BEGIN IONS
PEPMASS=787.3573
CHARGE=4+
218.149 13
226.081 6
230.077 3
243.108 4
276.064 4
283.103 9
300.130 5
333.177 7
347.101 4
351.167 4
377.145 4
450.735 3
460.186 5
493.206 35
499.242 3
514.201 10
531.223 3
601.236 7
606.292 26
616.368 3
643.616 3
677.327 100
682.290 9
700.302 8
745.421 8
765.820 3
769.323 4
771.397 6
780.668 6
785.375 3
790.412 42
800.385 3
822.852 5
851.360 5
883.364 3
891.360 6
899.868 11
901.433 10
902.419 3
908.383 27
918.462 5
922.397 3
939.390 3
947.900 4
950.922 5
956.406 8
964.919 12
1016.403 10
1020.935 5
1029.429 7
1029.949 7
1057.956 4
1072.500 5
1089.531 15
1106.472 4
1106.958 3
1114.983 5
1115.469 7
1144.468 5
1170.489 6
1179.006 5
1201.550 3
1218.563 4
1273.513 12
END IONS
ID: NDFHSVSNDQEKENGNLEGNQIAIC(+57.02)DAK - confident, 99%
Modified residues: carbamidomethylation on C25
Calculated mass: 3145.4007 Da
Error: -0.2 ppm
Matched intensity: 85%
Stretches of unproven order: N1-D2, S7-D9, K12-E13, A27-K28
Explained peaks: y2 218.149, b2 230.077, internal NQ 243.108, internal C(+57.02)D 276.064, internal GNQ 300.130, y3 333.177, internal C(+57.02)DA 347.101, b3 377.145, y8-H2O++ 450.735, internal AIC(+57.02)D 460.186, y4 493.206, b4 514.201, b5 601.236, y5 606.292, b17+++ 643.616, y6 677.327, b6-H2O 682.290, b6 700.302, b13++ 765.820, b7-H2O 769.323, y7 790.412, y15-NH3++ 800.385, b14++ 822.852, b15++ 851.360, b8-H2O 883.364, b16-NH3++ 899.868, y8-NH3 901.433, b16++ 908.383, y8 918.462, b17-NH3++ 956.406, b17++ 964.919, b9 1016.403, b18-NH3++ 1020.935, b18++ 1029.429, b19++ 1057.956, y10-NH3 1072.500, y10 1089.531, b20-NH3++ 1106.472, b20-NH3++ M+1 1106.958, b20++ 1114.983, b20++ M+1 1115.469, b10 1144.468, b21-NH3++ 1170.489, b21++ 1179.006, y11-NH3 1201.550, y11 1218.563, b11 1273.513

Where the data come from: organism=Plasmodium berghei anka. The sample: strain: ANKA; extract: immunoprecipitation (on-bead digest). Instrument: Q Exactive HF.